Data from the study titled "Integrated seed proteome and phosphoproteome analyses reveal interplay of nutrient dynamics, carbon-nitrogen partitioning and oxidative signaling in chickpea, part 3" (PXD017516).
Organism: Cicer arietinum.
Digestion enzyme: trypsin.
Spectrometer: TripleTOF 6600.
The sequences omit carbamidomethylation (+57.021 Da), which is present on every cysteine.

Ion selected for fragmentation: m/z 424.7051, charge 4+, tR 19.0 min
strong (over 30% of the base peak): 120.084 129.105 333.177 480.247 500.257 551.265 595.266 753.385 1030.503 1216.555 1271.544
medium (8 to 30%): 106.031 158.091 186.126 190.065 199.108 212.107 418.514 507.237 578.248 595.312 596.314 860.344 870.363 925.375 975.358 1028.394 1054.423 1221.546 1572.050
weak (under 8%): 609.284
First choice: KLESSAHYNADFGKE
Estimated probability: 90%
Lower-ranked matches: -
PTMs: none
Monoisotopic mass: 1694.7900 Da
Error: +0.8 ppm
Matched intensity: 61%
Taxon: Cicer arietinum
Peak labels:
333.177 → y3
480.247 → y4
595.266 → y5
753.385 → b7
1030.503 → b9
551.265 → b10++
1216.555 → b11
578.248 → y5-NH3
507.237 → b9-NH3++
120.084 → imm F